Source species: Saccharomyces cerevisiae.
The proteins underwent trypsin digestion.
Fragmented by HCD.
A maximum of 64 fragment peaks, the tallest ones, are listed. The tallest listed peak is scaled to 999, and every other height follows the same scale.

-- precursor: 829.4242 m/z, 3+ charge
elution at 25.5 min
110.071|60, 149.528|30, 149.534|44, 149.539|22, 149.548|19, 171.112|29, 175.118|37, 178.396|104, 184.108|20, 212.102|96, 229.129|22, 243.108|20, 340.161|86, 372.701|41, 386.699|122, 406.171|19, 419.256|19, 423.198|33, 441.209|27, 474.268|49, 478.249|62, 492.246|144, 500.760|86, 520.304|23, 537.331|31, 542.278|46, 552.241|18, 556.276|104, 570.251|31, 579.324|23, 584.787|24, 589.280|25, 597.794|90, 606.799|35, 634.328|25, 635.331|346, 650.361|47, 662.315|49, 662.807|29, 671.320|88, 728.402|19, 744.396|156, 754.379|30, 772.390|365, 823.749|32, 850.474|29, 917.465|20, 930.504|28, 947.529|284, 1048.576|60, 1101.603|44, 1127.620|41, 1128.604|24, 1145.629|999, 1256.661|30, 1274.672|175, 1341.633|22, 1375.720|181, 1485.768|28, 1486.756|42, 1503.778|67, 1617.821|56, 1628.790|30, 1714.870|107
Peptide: [+304.2071]-NTDHPNQTEPTPSLAQYLR
Estimated confidence: near certain, 99%
Modified residues: a TMTpro tag on the N-terminus | Formula: C101[13C]7H169N29[15N]2O36 | Explained intensity: 85% | Bonds covered: 15 of 18 | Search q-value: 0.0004 | Precursor neutral mass: 2485.251 Da
Assignments: 110.071 = immonium H, 175.118 = y1, 184.108 = internal-PN-CO, 212.102 = internal-PN, 243.108 = internal-NQ, 340.161 = internal-PNQ, 386.699 = b4++, 419.256 = b1, 441.209 = internal-PNQT, 474.268 = y8++, 492.246 = b6++, 520.304 = b2, 556.276 = b7++, 570.251 = internal-PNQTE, 579.324 = y4, 597.794 = b8-H2O++, 606.799 = b8++, 635.331 = b3, 650.361 = y5, 662.315 = b9-H2O++, 662.807 = b9-NH3++, 671.320 = b9++, 744.396 = a4, 754.379 = b4-H2O, 772.390 = b4, 823.749 = prec-NH3+++, 850.474 = y7, 917.465 = y16-H2O++, 930.504 = y8-NH3, 947.529 = y8, 1048.576 = y9, 1127.620 = y10-H2O, 1128.604 = y10-NH3, 1145.629 = y10, 1256.661 = y11-H2O, 1274.672 = y11, 1341.633 = b9, 1375.720 = y12, 1485.768 = y13-H2O, 1486.756 = y13-NH3, 1503.778 = y13, 1617.821 = y14, 1714.870 = y15